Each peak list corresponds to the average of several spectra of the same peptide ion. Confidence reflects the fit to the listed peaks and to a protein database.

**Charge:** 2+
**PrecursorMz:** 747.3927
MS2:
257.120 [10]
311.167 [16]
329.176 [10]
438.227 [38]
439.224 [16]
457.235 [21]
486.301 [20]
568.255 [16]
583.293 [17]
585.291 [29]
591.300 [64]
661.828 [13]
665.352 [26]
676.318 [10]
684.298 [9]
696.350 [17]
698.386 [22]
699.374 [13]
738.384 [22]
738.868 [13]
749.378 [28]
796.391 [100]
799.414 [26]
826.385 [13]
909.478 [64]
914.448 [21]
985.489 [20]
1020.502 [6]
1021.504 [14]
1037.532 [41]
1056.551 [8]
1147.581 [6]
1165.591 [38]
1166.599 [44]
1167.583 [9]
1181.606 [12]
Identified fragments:
- 438.227: y3 +QYK
- 665.352: y5 +QV
- 796.391: y6 +M
- 909.478: y7 +I
- 1037.532: y8 +Q
- 1165.591: y9 +Q
- 583.293: y9^2
- 329.176: b3 +NTI
- 457.235: b4 +Q
- 585.291: b5 +Q
- 698.386: b6 +I
- 1056.551: b9 +MQV
- 1020.502: y8-NH3
- 311.167: b3-H2O
- 439.224: b4-H2O
- 568.255: b5-NH3
- 1166.599: b10-H2O
- 1167.583: b10-NH3
- 738.384: precursor-H2O^2
- 738.868: precursor-NH3^2
- 257.120: internal QQ
Matches:
1) NTIQQIMQVQYK - 99%
Calculated monoisotopic mass: 1492.7708 Da
Bond coverage: 6 of 11
Stretches of unproven order: N1-I3, Q8-V9, Q10-K12

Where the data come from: Derived from Zea mays. Which fragmentation method? CID.